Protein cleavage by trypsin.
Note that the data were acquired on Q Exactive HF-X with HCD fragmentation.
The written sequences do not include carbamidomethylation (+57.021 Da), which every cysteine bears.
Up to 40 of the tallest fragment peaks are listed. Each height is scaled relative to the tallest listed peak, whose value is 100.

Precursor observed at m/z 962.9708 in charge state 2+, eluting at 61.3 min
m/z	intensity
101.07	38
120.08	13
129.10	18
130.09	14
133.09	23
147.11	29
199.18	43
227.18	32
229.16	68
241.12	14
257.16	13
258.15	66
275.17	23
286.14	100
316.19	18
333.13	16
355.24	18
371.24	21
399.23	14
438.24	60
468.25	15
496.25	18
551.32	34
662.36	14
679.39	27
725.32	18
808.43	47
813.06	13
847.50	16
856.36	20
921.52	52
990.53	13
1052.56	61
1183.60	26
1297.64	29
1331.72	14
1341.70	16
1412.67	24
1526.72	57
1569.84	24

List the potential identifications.
1) N(deam)GLLNDNMMLEQLYQK (prob. 95%)

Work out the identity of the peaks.
286.14 is b3, 258.15 is a3, 1052.56 is y8, 438.24 is y3, 1526.72 is y12, 921.52 is y7, 808.43 is y6, 199.18 is internal LL-CO, 101.07 is Q immonium, 551.32 is y4, 227.18 is internal LL, 1297.64 is y10, 147.11 is y1, 679.39 is y5, 1183.60 is y9, 1412.67 is y11, 275.17 is y2, 856.36 is b8-NH3, 129.10 is y1-H2O, 725.32 is b7-NH3, 496.25 is b5-NH3, 662.36 is y5-NH3, 130.09 is y1-NH3, 399.23 is b4, 257.16 is y2-H2O

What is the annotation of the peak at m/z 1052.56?
mz=1052.56; ion=y8; description=the last 8 residues (MLEQLYQK), charge 1+

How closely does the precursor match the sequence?
The calculated value is m/z 962.9608, and the resulting error is +10.4 ppm.

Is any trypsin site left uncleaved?
Missed sites: 0.